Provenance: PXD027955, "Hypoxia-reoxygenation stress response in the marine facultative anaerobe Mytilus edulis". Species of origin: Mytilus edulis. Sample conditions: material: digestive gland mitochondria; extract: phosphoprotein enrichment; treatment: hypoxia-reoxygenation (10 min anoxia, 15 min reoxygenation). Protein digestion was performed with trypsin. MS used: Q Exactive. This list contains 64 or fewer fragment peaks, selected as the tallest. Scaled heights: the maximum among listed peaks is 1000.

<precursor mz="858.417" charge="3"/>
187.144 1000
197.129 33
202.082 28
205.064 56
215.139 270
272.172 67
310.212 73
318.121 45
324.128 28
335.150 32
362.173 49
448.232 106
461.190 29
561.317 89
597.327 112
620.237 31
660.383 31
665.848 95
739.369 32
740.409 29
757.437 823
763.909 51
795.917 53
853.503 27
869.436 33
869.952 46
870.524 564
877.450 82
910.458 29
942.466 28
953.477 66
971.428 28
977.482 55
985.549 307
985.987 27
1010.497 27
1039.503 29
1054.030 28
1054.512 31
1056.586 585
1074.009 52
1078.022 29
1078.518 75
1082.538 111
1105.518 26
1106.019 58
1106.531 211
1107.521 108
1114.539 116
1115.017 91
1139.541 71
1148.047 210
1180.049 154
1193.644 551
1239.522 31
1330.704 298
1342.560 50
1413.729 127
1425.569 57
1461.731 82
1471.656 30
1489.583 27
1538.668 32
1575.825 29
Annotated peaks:
| m/z | ion |
|---|---|
| 187.144 | a(2) |
| 757.437 | y(6) |
| 1056.586 | y(9) |
| 870.524 | y(7) |
| 1193.644 | y(10) |
| 985.549 | y(8) |
| 1330.704 | y(11) |
| 215.139 | b(2) |
| 1106.531 | y(19)++ |
| 1148.047 | y(20)-CH4SO++ |
| 1180.049 | y(20)++ |
| 597.327 | y(10)++ |
| 448.232 | y(3) |
| 665.848 | y(11)++ |
| 561.317 | y(4) |
| 1461.731 | y(12) |
| 310.212 | int IPV |
| 205.064 | int M(ox)G |
| 977.482 | y(16)++ |
| 362.173 | b(3) |
| 318.121 | y(2)-NH3 |
| 197.129 | b(2)-H2O |
| 335.150 | y(2) |
| 660.383 | y(5) |
| 461.190 | int HHAD |
| 1078.022 | y(18)++ |
| 740.409 | y(6)-NH3 |
| 324.128 | int HAD |
| 202.082 | int SN |
| 853.503 | y(7)-NH3 |
Likeliest peptide: TIM(ox)GSNSEYIMHHADIPVIIC(cam)R
Match probability: 99%
Formula: C110H177N31O34S3; Monoisotopic mass: 2572.2236 Da; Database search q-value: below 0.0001; Measured neutral mass: 2572.229 Da